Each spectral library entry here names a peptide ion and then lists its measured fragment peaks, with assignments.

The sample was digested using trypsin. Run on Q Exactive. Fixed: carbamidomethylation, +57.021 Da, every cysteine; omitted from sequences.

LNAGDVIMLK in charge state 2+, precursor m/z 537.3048
84.0450	49	?
84.0815	118	K-17 immonium
86.0971	999	L/I immonium
88.0401	16	D immonium
89.8652	12	?
100.7476	11	?
101.0716	28	?
102.0555	45	?
104.0535	30	M immonium
110.0717	51	?
113.7355	15	?
120.0811	341	?
129.1025	155	y1-18
130.0502	11	?
130.0865	82	y1-17
131.1182	28	?
136.0759	40	?
141.0659	12	?
147.1129	146	y1
148.5524	10	?
155.1177	10	?
157.1336	13	?
158.0925	17	NA-28 internal
159.0764	11	?
159.0916	51	?
162.0915	14	?
169.0973	10	?
173.1286	17	?
175.1191	15	?
183.1130	135	?
186.0876	17	NA internal
187.0714	14	?
200.1395	57	a2
207.1130	38	?
211.1079	77	b2-17
213.1600	10	VI internal
215.1391	10	?
219.1131	10	?
228.1345	158	b2
235.1079	36	?
244.0927	14	AGD internal
245.1322	16	IM internal
260.1969	75	y2
281.0512	11	?
299.0617	16	?
300.0616	38	?
304.3302	42	?
315.1660	13	?
328.1856	10	DVI internal
343.1609	29	AGDV internal
391.2375	92	y3
416.0363	14	?
440.1793	10	?
456.2453	10	?
504.3217	42	y4
511.3877	10	?
516.2476	13	?
553.2628	14	b6-17
587.2858	15	?
603.3899	39	y5
718.4171	32	y6
721.3926	11	?
775.4389	59	y7
777.3809	12	?
846.4747	64	y8
943.4912	14	y9-17
960.5169	29	y9
Estimated confidence: near certain

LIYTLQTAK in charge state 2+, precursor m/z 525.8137
72.7907	13	?
80.6546	12	?
84.0452	59	Q-17 immonium
84.0816	40	K-17 immonium
86.0972	999	L/I immonium
89.8651	11	?
100.7484	12	?
101.0716	35	Q immonium
102.2785	11	?
110.0719	41	?
113.7356	13	?
120.0812	70	?
129.1026	71	y1-18
129.4060	15	?
136.0760	136	Y immonium
147.1131	74	y1
148.5530	12	?
157.1340	15	?
172.2868	17	?
187.1082	103	?
199.1809	512	a2
215.1031	17	?
221.1292	14	?
224.3235	11	?
227.1758	87	b2
230.1139	12	QT internal
237.1241	35	YT-28 internal
244.1664	16	?
265.1190	14	YT internal
294.1816	13	?
304.3425	46	?
319.1981	74	y3
343.1983	13	TLQ internal
364.2346	19	?
395.2296	19	?
447.2570	18	y4
463.3040	15	?
497.2726	11	?
560.3411	52	y5
589.2953	14	?
643.3756	12	y6-18
652.3671	17	?
661.3893	60	y6
824.4526	207	y7
930.4495	10	?
Estimated confidence: near certain